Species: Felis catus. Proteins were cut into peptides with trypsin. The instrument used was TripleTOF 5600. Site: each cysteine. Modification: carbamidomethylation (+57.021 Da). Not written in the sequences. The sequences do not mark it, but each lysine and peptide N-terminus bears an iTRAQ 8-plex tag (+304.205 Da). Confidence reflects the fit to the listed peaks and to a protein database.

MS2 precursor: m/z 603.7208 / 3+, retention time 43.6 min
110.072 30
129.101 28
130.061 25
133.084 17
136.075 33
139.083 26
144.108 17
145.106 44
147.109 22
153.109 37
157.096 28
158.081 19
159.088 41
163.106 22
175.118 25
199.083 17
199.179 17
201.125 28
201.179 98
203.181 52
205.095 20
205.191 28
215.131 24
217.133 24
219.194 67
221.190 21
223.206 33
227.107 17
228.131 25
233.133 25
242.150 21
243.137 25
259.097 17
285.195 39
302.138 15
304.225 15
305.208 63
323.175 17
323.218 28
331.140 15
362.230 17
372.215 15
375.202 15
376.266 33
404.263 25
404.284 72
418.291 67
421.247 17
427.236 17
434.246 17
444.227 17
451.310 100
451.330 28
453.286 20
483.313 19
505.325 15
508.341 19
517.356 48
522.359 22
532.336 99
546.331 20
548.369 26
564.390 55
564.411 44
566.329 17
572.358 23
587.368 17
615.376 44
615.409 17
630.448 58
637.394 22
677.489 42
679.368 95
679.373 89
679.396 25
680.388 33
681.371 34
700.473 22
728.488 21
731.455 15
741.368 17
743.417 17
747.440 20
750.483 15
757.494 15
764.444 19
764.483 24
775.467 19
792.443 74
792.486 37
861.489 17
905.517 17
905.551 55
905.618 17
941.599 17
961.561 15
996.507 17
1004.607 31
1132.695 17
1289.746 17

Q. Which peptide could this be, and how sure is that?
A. LNM[Oxidation]ILVQILK
Chance of being right: 99%

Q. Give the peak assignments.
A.
418.291  b1
451.310  y1
532.336  b2
564.411  y2
615.376  b3-CH4SO
677.489  y3
679.373  b3
905.551  b5
1004.607  b6

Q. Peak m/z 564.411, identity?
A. At m/z 564.411: y2, corresponding to the last 2 residues (LK), charge 1+.

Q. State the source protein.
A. Importin N-terminal domain-containing protein (XPO1, A0ABI7VS72), residues 130 to 139.

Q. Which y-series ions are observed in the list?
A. y1, y2 and y3.

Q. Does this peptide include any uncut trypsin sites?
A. No missed sites.